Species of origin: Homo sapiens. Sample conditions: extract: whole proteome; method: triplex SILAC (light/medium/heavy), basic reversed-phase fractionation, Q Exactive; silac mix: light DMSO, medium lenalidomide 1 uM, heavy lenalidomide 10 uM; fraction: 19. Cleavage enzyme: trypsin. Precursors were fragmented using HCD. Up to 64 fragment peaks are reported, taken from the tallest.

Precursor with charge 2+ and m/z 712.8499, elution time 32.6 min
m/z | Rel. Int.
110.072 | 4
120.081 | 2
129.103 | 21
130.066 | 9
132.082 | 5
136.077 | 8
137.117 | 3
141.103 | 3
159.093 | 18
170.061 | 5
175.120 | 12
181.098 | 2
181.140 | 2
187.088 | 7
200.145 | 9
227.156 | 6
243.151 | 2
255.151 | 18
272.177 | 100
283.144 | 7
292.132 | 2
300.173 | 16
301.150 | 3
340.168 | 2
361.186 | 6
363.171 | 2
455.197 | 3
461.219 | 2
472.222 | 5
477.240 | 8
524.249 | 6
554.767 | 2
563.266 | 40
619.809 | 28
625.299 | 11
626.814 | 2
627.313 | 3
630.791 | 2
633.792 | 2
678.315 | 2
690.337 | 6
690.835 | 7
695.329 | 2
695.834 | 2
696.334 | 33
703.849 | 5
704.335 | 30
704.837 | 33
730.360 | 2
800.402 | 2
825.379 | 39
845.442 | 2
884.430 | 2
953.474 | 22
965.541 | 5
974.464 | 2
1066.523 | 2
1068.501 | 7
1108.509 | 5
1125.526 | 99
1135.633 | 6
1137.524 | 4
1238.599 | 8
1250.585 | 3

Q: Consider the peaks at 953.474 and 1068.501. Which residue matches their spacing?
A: The match is aspartate (D): gap 115.027, residue mass 115.027.

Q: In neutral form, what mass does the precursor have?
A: Using (m/z − 1.00728) × 2, the mass is 1423.685 Da.

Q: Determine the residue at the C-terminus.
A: Arginine, i.e. R.

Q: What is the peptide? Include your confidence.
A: WIGDKEATYGER
Match probability: 0.99

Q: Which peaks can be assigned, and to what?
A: Y immonium = 136.077, W immonium = 159.093, y1 = 175.120, a2 = 272.177, b2 = 300.173, GDK internal = 301.150, y3 = 361.186, b4 = 472.222, y8^2 = 477.240, y4 = 524.249, y10^2 = 563.266, y11^2 = 619.809, y5 = 625.299, y6 = 696.334, prec-H2O^2 = 703.849, prec-NH3^2 = 704.335, prec-NH3^2 M+1 = 704.837, b7 = 800.402, y7 = 825.379, b8-NH3 = 884.430, y8 = 953.474, y9 = 1068.501, y10-NH3 = 1108.509, y10 = 1125.526, y11 = 1238.599, b11 = 1250.585

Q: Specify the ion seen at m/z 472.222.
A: The signal at m/z 472.222 corresponds to b4, namely the first 4 residues (WIGD), charge 1+.

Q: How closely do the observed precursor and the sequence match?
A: Referenced to the computed m/z of 712.8439, the error is +8.5 ppm.